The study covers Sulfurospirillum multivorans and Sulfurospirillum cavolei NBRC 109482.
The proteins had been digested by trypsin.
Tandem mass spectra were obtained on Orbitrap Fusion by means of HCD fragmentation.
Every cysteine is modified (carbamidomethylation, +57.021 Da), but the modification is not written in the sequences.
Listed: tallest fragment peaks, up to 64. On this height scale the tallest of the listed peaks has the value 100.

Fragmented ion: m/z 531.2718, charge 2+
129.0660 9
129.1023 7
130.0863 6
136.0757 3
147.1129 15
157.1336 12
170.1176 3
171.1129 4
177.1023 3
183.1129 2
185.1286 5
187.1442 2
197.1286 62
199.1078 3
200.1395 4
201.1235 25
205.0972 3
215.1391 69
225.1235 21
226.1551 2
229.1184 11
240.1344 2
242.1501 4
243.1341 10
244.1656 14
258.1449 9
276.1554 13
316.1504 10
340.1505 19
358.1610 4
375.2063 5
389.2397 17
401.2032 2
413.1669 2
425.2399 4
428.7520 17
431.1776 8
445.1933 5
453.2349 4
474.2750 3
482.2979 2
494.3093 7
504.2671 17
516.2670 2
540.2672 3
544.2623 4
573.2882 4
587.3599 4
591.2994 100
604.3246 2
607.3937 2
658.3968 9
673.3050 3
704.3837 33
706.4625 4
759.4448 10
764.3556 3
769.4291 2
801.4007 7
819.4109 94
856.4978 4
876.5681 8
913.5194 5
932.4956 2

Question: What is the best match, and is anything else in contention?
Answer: EIDLSDLEK (0.99)

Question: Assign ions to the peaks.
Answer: y1-H2O 129.1023; y1-NH3 130.0863; y1 147.1129; int LS-H2O 183.1129; int LS 201.1235; a2 215.1391; b2-H2O 225.1235; int ID 229.1184; b2 243.1341; y2-H2O 258.1449; y2 276.1554; int DLS 316.1504; b3-H2O 340.1505; b3 358.1610; y3 389.2397; y7-H2O++ 401.2032; int DLSD 431.1776; int SDLE 445.1933; b4-H2O 453.2349; y4 504.2671; b5-H2O 540.2672; y5-H2O 573.2882; y5 591.2994; b6 673.3050; y6 704.3837; y7-H2O 801.4007; y7 819.4109; y8 932.4956
Likely co-fragmented peptide: FGPTALVMPK (2+), giving b2 205.0972; y2 244.1656; y3 375.2063; y4 474.2750; y5 587.3599; y6 658.3968; y7 759.4448; y8 856.4978; y9 913.5194